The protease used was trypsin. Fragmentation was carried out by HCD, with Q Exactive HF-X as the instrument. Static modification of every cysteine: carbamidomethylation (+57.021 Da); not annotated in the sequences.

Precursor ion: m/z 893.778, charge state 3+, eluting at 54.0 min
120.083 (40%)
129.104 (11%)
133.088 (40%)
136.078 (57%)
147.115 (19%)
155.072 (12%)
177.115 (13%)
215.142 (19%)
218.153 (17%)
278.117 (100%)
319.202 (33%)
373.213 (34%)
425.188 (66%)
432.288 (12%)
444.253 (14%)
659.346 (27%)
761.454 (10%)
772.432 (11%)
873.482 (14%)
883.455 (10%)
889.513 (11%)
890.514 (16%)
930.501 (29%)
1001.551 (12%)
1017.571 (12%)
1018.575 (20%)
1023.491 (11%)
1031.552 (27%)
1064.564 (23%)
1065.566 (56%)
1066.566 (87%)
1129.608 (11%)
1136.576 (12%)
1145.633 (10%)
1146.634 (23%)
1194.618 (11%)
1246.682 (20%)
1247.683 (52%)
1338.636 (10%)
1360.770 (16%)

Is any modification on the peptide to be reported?
No modifications to list.

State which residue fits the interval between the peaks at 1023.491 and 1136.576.
The two peaks differ by 113.085; this matches leucine or isoleucine (L/I), residue mass 113.084.

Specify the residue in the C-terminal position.
Lysine (K)

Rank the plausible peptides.
EIEGSEHQLISDFYTGTLSQAPEK
Match confidence: almost certain, 99%
Not ruled out: none

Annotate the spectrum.
120.083 → imm F
129.104 → y1-H2O
136.078 → imm Y
147.115 → y1
215.142 → a2
373.213 → y3
444.253 → y4
659.346 → y6
772.432 → y7
873.482 → y8
930.501 → y9
1023.491 → b9
1031.552 → y10
1136.576 → b10
1194.618 → y11
1338.636 → b12
Apparently also in the isolation window: YNFLTQQQTDLLTAK (2+, m/z 892.49): y2 218.153, b2 278.117, y3 319.202, b3 425.188, y4 432.288, y7 761.454, y8 889.513, y9 1017.571, y10 1145.633, y11 1246.682